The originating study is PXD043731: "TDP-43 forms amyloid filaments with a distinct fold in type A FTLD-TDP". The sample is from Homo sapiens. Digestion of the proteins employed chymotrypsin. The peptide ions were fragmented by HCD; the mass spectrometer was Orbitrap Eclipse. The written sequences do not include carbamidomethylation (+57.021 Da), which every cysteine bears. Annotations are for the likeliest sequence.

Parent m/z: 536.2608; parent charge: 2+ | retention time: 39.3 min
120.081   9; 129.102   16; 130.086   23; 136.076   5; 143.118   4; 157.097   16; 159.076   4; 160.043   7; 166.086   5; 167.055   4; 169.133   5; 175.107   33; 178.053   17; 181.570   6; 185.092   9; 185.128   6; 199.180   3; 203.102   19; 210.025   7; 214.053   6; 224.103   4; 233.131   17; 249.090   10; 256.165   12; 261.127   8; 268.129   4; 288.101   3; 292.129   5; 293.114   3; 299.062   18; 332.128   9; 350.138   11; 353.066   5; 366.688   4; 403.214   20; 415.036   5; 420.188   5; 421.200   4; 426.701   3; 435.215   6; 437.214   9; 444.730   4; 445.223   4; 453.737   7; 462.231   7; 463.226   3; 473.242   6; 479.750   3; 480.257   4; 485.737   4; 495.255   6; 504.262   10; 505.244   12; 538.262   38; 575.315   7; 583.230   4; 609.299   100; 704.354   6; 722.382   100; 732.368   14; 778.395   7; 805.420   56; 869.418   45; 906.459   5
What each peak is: 166.086 = y1 | 437.214 = y3 | 538.262 = y4 | 609.299 = y5 | 722.382 = y6 | 869.418 = y7 | 435.215 = y7++ | 485.737 = y8++ | 203.102 = b2 | 350.138 = b3 | 463.226 = b4 | 420.188 = y3-NH3 | 805.420 = y7-CH4SO | 403.214 = y7-CH4SO++ | 426.701 = y7-NH3++ | 453.737 = y8-CH4SO++ | 185.092 = b2-H2O | 332.128 = b3-H2O | 175.107 = a2 | 504.262 = p-CH4SO++ | 185.128 = int(LA) | 233.131 = int(M[Oxidation]L-CO) | 249.090 = int(TM[Oxidation]) | 261.127 = int(M[Oxidation]L) | 120.081 = immonium F
Best hit: TTM[Oxidation]LATRN[Deamidated]F
Conf.: secure, 99%
Modifications: oxidation on M3 and deamidation on N8 | Chemical formula: C45H74N12O16S | Calculated mass: 1070.5066 Da | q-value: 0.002 | Neutral mass: 1070.507 Da | Stretches of unproven order: R7-N8